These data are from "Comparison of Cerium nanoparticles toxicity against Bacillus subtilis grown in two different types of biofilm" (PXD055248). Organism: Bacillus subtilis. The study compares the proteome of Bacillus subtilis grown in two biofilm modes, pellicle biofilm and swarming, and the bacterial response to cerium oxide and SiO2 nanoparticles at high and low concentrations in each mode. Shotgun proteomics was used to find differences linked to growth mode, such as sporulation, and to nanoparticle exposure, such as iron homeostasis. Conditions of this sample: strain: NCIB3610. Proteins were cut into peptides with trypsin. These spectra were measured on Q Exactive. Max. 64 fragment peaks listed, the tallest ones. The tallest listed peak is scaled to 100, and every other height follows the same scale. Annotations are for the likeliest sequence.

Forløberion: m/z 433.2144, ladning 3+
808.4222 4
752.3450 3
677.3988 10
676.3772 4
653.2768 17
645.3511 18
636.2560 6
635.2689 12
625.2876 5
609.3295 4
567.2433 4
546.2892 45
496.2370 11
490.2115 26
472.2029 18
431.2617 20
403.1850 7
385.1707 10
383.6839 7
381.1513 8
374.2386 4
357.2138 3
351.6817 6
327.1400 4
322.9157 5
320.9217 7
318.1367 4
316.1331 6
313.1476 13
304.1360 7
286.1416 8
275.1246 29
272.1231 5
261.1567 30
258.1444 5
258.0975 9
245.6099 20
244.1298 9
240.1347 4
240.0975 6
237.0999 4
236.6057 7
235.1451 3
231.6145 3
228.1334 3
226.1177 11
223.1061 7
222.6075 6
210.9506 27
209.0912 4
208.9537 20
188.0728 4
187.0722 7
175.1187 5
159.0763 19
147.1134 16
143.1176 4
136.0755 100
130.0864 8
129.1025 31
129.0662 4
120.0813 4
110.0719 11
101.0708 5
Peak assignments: y1 +K 147.1134 | y2 +N 261.1567 | y3 +L 374.2386 | y4 +G 431.2617 | y5 +D 546.2892 | y6 +V 645.3511 | y7 +Y 808.4222 | b2 +HH 275.1246 | b3 +Q 403.1850 | b4 +S 490.2115 | b4²⁺ 245.6099 | b5 +Y 653.2768 | b5²⁺ 327.1400 | b6 +V 752.3450 | y1-H2O 129.1025 | y1-NH3 130.0864 | y2-NH3 244.1298 | y3-NH3 357.2138 | b3-H2O 385.1707 | b4-H2O 472.2029 | b4-H2O²⁺ 236.6057 | b4-NH3²⁺ 237.0999 | b5-H2O 635.2689 | b5-NH3 636.2560 | b5-H2O²⁺ 318.1367 | internal-LN 228.1334 | internal-VDG 272.1231 | internal-DGL 286.1416 | immonium Q 101.0708 | immonium H 110.0719 | immonium Y 136.0755
Ranked matches: {"HHQSYVDGLNK": "confident, 99%"}
Mods: none
Elemental formula: C56H84N18O18
Monoisotopic mass: 1296.6211 Da
Mass error: +0.2 ppm
Share of listed intensity explained: 66%
Organism: Bacillus subtilis
Stretches of unproven order: none